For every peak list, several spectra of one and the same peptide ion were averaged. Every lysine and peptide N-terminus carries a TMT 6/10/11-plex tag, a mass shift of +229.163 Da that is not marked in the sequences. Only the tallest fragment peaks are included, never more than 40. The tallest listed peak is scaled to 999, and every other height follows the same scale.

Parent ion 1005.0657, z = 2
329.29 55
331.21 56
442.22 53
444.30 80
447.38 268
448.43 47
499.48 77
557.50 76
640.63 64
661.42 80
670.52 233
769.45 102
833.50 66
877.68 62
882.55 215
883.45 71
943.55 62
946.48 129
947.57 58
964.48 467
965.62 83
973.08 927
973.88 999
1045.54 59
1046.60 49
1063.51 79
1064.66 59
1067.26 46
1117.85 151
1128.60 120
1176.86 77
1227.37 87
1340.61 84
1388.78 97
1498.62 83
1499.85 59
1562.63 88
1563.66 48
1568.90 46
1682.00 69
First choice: TLLM(+15.99)ELVSSEVDAK (99%)
Mods: oxidation on M4
Chemical formula: C82[13C]8H155N17[15N]2O29S
Calculated mass: 2008.1168 Da
Bond coverage: 9 of 13
Order taken from the database: M4-E5, S9-E10, V11-D12, A13-K14
Matched peaks:
b1 331.21
b2 444.30
y2 447.38
y2 13C 448.43
b3 557.50
y4 661.42
b5 833.50
y6 877.68
b6 946.48
y7 964.48
y7 13C 965.62
y8 1063.51
y8 13C 1064.66
y9 1176.86
b12 1562.63
b12 13C 1563.66

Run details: The sample was taken from Zea mays. The method of fragmentation was CID. Fragments were measured at unit resolution, so match them within 0.5 m/z.